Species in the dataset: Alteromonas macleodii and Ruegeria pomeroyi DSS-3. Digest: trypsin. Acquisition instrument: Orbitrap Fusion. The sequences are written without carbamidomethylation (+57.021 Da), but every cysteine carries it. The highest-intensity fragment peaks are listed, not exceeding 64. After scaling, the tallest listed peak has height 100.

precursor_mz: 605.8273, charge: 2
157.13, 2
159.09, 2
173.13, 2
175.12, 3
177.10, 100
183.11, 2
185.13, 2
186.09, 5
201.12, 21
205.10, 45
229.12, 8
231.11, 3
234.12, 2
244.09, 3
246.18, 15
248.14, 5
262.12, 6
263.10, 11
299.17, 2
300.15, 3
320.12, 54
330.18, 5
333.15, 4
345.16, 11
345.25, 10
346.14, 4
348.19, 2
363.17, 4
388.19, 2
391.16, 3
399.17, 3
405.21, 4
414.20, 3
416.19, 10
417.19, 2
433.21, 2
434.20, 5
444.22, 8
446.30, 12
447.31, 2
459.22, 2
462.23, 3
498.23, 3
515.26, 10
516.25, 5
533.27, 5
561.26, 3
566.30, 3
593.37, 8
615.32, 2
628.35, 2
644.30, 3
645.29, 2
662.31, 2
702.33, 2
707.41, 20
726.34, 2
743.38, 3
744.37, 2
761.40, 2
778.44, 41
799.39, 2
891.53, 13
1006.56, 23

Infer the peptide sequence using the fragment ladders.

Precursor: m/z 605.8273; charge: 2+; neutral mass: 1209.640 Da.

y series, read from the C-terminus, beginning at water plus a proton (19.018):
y2 246.18: +227.16 = possibly K + V (order not shown)
y3 345.25: +99.07 = V
y4 446.30: +101.05 = T
y5 593.37: +147.07 = F
y6 707.41: +114.04 = N
y7 778.44: +71.03 = A
y8 891.53: +113.09 = L/I
y9 1006.56: +115.03 = D
How far from the last y ion to MH+? 204.09 = possibly F + G (order not shown)

b ions read from the N-terminal end; the starting point is a proton (1.007):
b2 205.10: +204.09 = possibly F + G (order not shown)
b3 320.12: +115.02 = D
b4 433.21: +113.09 = L/I

So far the sequence reads [204.09 Da]DLANFTV[227.16 Da], with masses in place of the unread parts. Read L as L or I.

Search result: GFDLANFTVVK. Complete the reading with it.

204.09 = GF (calculated 204.090)
227.16 = VK (calculated 227.163)
The whole peptide comes to 1209.639 Da, against 1209.640 measured.

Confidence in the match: firm
Ion assignments:
157.13: internal LA-CO
173.13: internal TV-CO
177.10: a2
183.11: internal TV-H2O
185.13: internal LA
186.09: internal AN
201.12: internal TV
205.10: b2
229.12: internal DL
234.12: internal NF-CO
246.18: y2
262.12: internal NF
263.10: internal FD
299.17: internal LAN
300.15: internal DLA
320.12: b3
330.18: internal FTV-H2O
333.15: internal ANF
345.16: internal NFT-H2O
345.25: y3
348.19: internal FTV
363.17: internal NFT
405.21: a4
414.20: internal DLAN
433.21: b4
434.20: internal ANFT
446.30: y4
462.23: internal NFTV
593.37: y5
707.41: y6
778.44: y7
891.53: y8
1006.56: y9